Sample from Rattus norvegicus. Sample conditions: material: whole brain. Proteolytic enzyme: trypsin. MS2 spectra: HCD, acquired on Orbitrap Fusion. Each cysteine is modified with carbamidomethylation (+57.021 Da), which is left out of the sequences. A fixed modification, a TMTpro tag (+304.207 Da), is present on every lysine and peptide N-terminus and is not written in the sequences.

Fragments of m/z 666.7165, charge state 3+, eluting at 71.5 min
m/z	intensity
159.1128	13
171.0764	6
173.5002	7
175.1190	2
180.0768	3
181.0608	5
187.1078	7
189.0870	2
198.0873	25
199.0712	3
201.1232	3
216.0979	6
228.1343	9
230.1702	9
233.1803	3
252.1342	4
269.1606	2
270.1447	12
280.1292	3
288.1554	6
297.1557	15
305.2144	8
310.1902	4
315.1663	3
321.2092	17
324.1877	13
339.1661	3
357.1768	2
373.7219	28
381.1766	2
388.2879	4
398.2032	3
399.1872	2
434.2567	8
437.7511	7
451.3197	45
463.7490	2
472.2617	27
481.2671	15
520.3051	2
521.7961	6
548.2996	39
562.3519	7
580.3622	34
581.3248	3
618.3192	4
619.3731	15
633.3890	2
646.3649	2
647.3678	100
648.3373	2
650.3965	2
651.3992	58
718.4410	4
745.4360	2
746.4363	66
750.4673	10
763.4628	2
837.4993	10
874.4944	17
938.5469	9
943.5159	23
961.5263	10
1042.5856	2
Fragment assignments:
- internal SV-28, 159.1128
- internal TS-18, 171.0764
- internal SV, 187.1078
- internal TS, 189.0870
- internal QS-18, 198.0873
- internal VT, 201.1232
- internal QS, 216.0979
- internal VQ, 228.1343
- internal SVT-18, 270.1447
- internal SVT, 288.1554
- internal VQS-18, 297.1557
- intact tag, 305.2144
- internal VQS, 315.1663
- b1, 434.2567
- y1, 451.3197
- a2, 520.3051
- b2, 548.2996
- y2-18, 562.3519
- y2, 580.3622
- a3, 619.3731
- y3-18, 633.3890
- b3, 647.3678
- y3, 651.3992
- a4, 718.4410
- b4, 746.4363
- y4, 750.4673
- y5, 837.4993
- b5, 874.4944
- y6, 938.5469
- b6-18, 943.5159
- b6, 961.5263
- b7-18, 1042.5856
Best candidate: ENVVQSVTSVAEK
Confidence: 0.99
Modified residues: only the fixed ones
Elemental formula: C74[13C]14H150N18[15N]4O29
Calculated mass: 1997.1290 Da
Error: -0.7 ppm
Matched intensity: 75%
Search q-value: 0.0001
Protein: Gamma-synuclein (Sncg, A0ABK0M4K4)
Protein positions: 105-117
Protein's organism: Rattus norvegicus
Precursor neutral mass: 1997.128 Da